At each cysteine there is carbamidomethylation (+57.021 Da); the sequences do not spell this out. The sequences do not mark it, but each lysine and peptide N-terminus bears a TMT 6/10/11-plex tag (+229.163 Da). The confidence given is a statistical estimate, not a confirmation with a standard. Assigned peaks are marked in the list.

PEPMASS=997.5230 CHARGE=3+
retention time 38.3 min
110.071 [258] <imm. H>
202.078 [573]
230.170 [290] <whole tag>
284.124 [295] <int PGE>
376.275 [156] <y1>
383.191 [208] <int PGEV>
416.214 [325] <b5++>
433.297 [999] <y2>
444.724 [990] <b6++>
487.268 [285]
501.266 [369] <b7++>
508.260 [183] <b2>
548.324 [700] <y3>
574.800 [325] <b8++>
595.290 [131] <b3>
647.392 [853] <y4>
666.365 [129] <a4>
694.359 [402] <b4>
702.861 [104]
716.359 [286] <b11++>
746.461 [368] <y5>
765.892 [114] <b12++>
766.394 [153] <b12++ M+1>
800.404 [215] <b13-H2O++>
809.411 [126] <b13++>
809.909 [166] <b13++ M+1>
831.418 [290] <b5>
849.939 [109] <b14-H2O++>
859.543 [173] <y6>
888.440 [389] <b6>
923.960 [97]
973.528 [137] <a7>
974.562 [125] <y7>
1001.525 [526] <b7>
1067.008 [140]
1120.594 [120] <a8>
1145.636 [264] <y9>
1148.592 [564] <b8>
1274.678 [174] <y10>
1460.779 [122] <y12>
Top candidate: YDSVHGIFPGEVSVEGNDLVVN(+0.98)GK (firm, 99%)
Mass error: +1.1 ppm | Explained intensity: 90% | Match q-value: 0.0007 | Neutral mass: 2989.547 Da

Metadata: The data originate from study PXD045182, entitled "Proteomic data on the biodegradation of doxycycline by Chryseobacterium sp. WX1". Sample origin: Chryseobacterium sp. P567. Sample conditions: strain: WX1; material: cells; time: 24 h; medium: doxycycline degradation medium. Proteins were digested with trypsin. Spectra were acquired by HCD fragmentation; the instrument was Orbitrap Exploris 480.